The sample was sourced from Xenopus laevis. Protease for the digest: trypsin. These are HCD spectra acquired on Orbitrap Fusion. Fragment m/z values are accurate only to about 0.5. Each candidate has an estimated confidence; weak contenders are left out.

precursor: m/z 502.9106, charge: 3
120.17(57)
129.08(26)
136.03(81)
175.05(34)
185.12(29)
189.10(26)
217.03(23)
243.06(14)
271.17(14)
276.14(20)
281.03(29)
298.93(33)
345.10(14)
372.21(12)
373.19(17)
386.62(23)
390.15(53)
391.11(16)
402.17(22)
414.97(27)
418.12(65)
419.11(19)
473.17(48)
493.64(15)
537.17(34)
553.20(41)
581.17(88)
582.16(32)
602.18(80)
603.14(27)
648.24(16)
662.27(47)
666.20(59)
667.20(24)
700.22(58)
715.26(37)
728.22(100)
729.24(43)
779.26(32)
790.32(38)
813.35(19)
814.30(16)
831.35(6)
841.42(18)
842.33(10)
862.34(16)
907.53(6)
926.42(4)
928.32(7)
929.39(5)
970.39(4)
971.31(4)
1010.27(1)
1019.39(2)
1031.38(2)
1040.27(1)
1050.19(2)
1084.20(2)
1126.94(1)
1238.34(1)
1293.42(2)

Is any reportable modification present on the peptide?
Yes. On the peptide: oxidation on M8.

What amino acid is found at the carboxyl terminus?
That is arginine (R).

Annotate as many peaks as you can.
y1 at 175.05; y2 at 276.14; y4 at 537.17; y5 at 666.20; y6 at 779.26; y7 at 926.42; b2 at 271.17; b3 at 418.12; b4 at 581.17; b5 at 728.22; b6 at 841.42; b7 at 970.39; y3-H2O at 372.21; y3-NH3 at 373.19; y5-H2O at 648.24; a1 at 129.08; a2 at 243.06; a4 at 553.20; y3 or a3 at 390.15; immonium F at 120.17; immonium Y at 136.03; b3 isotope at 419.11; b4 isotope at 582.16; y5 isotope at 667.20; b5 isotope at 729.24; b6 isotope at 842.33

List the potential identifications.
#1 RNFYFLEM(+15.99)NTR, 99%

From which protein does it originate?
Propionyl-CoA carboxylase alpha chain, mitochondrial (pcca.L, A0A1L8HH71), residues 339 to 349.

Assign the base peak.
m/z 728.22 corresponds to b5, i.e. the first 5 residues (RNFYF), charge 1+.

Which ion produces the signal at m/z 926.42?
The peak at m/z 926.42 belongs to y7, i.e. the last 7 residues (FLEMNTR), charge 1+.